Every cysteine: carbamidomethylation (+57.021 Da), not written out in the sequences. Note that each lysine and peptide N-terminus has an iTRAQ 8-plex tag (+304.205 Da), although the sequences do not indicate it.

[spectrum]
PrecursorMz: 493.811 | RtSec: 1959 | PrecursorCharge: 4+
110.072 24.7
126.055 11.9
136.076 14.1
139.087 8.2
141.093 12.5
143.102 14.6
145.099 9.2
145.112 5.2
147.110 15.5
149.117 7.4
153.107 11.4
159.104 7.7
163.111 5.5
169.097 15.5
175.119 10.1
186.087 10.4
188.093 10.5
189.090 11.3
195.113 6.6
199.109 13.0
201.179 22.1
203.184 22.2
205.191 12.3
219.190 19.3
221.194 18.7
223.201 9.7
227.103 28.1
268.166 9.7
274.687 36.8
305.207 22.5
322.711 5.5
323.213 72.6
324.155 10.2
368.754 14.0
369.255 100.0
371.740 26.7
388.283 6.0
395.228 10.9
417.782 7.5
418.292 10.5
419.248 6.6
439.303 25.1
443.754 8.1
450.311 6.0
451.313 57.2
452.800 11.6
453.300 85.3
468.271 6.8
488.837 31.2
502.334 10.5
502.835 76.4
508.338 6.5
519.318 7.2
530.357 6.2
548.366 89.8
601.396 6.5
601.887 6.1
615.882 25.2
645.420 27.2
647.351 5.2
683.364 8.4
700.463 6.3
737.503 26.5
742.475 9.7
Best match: KPAVPEPPPK, 99%
Calculated mass: 1971.2285 Da
Share of listed intensity explained: 59%
Backbone bonds with an ion: 8 of 9
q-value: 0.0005
Neutral mass: 1971.215 Da
Order not shown by the fragments: P5-E6
What each peak is: 169.10 (internal PA); 195.11 (internal PP); 227.10 (internal PE); 268.17 (internal PAV); 274.69 (y(2)^2+); 305.21 (tag ion); 323.21 (y(3)^2+); 324.16 (internal PEP); 369.26 (b(1)^2+); 371.74 (y(4)^2+); 417.78 (b(2)^2+); 451.31 (y(1)); 453.30 (b(3)^2+); 502.84 (b(4)^2+); 530.36 (y(2)-H2O); 548.37 (y(2)); 615.88 (b(6)^2+); 645.42 (y(3)); 737.50 (b(1)); 742.48 (y(4))

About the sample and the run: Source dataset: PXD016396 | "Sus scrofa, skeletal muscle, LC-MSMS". The sample derives from Sus scrofa domesticus. The sample: run type: fraction series; strain: Duroc x Landrace x Large White crossbred; material: longissimus dorsi skeletal muscle; multiplexed diets: control (1.31% lysine), lysine deficiency (0.83% lysine), lysine rescue, pooled reference; fraction: 14. Digestion was done with trypsin. Precursors were fragmented using HCD; instrument: Orbitrap Fusion.